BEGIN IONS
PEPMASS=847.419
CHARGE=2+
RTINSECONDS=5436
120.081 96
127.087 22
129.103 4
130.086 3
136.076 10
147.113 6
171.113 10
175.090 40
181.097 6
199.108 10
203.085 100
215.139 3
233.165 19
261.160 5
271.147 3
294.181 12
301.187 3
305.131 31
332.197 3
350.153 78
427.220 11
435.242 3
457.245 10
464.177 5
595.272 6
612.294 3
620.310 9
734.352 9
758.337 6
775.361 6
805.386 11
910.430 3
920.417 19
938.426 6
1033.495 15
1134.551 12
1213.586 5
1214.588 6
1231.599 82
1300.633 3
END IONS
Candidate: AMFLPTLDANYYFK [99%]
Elemental formula: C82H116N16O21S
Bonds covered: 12 of 13
Precursor neutral mass: 1692.823 Da
Order not shown by the fragments: A1-M2
Annotation: 120.081: imm. F; 129.103: y1-H2O; 130.086: y1-NH3; 136.076: imm. Y; 147.113: y1; 171.113: PT-CO internal; 175.090: a2; 181.097: PT-H2O internal; 199.108: PT internal; 203.085: b2; 215.139: TL internal; 233.165: FL-CO internal; 261.160: FL internal; 294.181: y2; 350.153: b3; 427.220: PTLD internal; 457.245: y3; 464.177: DANY internal; 612.294: PTLDAN internal; 620.310: y4; 734.352: y5; 805.386: y6; 920.417: y7; 1033.495: y8; 1134.551: y9; 1213.586: y10-H2O; 1214.588: y10-NH3; 1231.599: y10

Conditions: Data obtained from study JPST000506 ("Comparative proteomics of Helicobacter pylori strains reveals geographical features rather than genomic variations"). Sample conditions: organism: Helicobacter pylori. Protease used: trypsin.